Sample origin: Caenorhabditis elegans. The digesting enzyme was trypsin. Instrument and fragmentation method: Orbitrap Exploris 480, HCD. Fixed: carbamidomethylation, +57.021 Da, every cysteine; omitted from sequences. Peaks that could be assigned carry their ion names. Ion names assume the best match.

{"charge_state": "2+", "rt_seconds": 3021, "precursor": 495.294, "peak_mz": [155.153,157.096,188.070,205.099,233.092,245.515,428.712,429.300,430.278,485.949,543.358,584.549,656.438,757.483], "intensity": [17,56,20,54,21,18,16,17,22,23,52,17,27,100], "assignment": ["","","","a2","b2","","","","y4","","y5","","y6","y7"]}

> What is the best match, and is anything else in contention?
TMTLLAALR
Match confidence: very high

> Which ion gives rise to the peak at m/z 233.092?
m/z 233.092 is due to b2, that is, the first 2 residues (TM), charge 1+.